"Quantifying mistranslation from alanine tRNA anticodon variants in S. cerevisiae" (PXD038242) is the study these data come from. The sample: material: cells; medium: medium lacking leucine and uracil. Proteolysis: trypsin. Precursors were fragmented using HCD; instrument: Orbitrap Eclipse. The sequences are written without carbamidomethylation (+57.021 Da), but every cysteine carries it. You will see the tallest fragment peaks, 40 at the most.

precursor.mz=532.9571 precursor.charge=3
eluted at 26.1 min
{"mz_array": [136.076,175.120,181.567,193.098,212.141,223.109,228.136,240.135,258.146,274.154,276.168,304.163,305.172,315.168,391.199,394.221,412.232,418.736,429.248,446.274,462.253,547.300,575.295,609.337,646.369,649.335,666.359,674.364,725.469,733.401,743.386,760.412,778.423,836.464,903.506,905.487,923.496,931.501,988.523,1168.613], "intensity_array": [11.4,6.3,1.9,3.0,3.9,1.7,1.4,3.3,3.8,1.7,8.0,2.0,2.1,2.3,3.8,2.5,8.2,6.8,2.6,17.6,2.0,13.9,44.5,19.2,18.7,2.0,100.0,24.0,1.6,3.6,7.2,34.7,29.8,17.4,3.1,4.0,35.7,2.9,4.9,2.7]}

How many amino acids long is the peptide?
A total of 13 residues.

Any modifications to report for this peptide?
Yes, the peptide has acetylation on K8 and acetylation on K11.

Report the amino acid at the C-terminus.
That is arginine (R).

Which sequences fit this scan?
RPASYVSK(ac)GYK(ac)TR (very likely)

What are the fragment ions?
{"Y immonium": 136.076, "y1": 175.120, "internal K(ac)G": 228.136, "internal SK(ac)-H2O": 240.135, "internal SK(ac)": 258.146, "y2": 276.168, "y4 2+": 305.172, "internal SK(ac)G": 315.168, "internal K(ac)GY": 391.199, "b4-H2O": 394.221, "b4": 412.232, "y6 2+": 418.736, "y3-NH3": 429.248, "y3": 446.274, "y7 2+": 462.253, "a5": 547.300, "b5": 575.295, "y4": 609.337, "a6": 646.369, "y5-NH3": 649.335, "y5": 666.359, "b6": 674.364, "b7-H2O": 743.386, "y6": 836.464, "a8": 903.506, "y7-H2O": 905.487, "y7": 923.496, "b8": 931.501, "b9": 988.523, "y9-NH3": 1168.613}

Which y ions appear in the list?
y1, y2, y3, y4, y5, y6 and y7.

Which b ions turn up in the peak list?
b4, b5, b6, b8 and b9.

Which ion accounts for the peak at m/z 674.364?
Ion b6 is the peak at m/z 674.364: the first 6 residues (RPASYV), charge 1+.